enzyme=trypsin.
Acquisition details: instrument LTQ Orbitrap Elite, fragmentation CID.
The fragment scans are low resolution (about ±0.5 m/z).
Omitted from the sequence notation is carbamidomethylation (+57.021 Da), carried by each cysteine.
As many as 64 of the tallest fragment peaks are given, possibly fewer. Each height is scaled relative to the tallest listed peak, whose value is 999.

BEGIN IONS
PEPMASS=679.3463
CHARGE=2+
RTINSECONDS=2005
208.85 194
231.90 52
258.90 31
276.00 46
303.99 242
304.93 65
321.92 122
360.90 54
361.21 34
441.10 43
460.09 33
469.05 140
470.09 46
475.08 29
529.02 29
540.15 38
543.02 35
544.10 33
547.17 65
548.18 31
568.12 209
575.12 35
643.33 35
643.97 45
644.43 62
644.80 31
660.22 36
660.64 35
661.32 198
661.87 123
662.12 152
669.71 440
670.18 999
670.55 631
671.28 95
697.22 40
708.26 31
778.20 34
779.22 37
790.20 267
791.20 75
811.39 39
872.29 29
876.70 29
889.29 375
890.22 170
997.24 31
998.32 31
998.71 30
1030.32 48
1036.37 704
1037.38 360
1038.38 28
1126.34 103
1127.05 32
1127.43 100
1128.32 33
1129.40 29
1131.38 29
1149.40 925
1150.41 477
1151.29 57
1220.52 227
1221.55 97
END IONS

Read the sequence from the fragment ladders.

The neutral mass calculated from the precursor m/z 679.3463 and charge 2+ is 1356.678 Da.

Here is the y series, read from the C-terminus and starting from water plus a proton (19.018):
y2 231.90: +212.88 = tentatively G + R, or N + V, order unknown
y3 360.90: +129.00 = E
y4 460.09: +99.19 = V
y5 547.17: +87.08 = S
y6 661.32: +114.15 = N
y7 790.20: +128.88 = E
y8 889.29: +99.09 = V
y9 1036.37: +147.08 = F
y10 1149.40: +113.03 = L/I
y11 1220.52: +71.12 = A
Remainder from the last y ion to MH+: 137.17 = H

Reading from the N-terminal end, the b series starts at a proton (1.007):
b2 208.85: +207.84 = tentatively A + H, order unknown
b3 321.92: +113.07 = L/I
b4 469.05: +147.13 = F
b5 568.12: +99.07 = V
b6 697.22: +129.10 = E
b ion 997.24: +300.02 = tentatively H + Y, or N + W, order unknown
b ion 1126.34: +129.10 = E
What remains between the final b ion and the whole peptide (MH+, less water)? 213.33 = tentatively G + R, or N + V, order unknown

Sequence with mass gaps: HALFVENSVE(212.88 Da). Read L as L or I.

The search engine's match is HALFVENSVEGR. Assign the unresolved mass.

- GR: calculated 213.123, observed 212.88
Whole peptide: calculated 1356.679 Da, measured 1356.678.

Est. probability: 99%
Annotation: {"231.90": "y2", "360.90": "y3", "460.09": "y4", "547.17": "y5", "661.32": "y6", "790.20": "y7", "889.29": "y8", "1036.37": "y9", "1149.40": "y10", "575.12": "y10²⁺", "1220.52": "y11", "208.85": "b2", "321.92": "b3", "469.05": "b4", "568.12": "b5", "697.22": "b6", "997.24": "b9", "1126.34": "b10", "529.02": "y5-H2O", "872.29": "y8-NH3", "1131.38": "y10-H2O", "303.99": "b3-H2O", "441.10": "a4", "540.15": "a5", "670.18": "p-H2O²⁺", "470.09": "b4 iso1", "548.18": "y5 iso1", "791.20": "y7 iso1", "890.22": "y8 iso1", "1037.38": "y9 iso1", "1150.41": "y10 iso1", "1221.55": "y11 iso1"}